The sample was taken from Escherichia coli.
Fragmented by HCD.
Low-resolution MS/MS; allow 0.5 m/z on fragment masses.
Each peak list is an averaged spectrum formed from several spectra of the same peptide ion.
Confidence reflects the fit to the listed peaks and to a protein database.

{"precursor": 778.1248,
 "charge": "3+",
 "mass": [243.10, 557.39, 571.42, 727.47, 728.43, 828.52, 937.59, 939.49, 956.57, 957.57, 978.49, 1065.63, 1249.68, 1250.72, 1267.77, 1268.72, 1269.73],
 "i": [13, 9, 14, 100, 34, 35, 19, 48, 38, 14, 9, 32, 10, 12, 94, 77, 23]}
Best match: KSEVLAVPLQPTLQQEVILAR
Estimated probability: 90%
Mods: none
Formula: C105H182N28O31
Peak identities: 557.39: b5; 571.42: y5; 727.47: b7; 728.43: b7 isotope; 828.52: y7; 937.59: b9; 956.57: y8; 957.57: y8 isotope; 978.49: b18-H2O^2; 1065.63: b10; 1249.68: y11-H2O; 1250.72: y11-NH3; 1267.77: y11; 1268.72: y11 isotope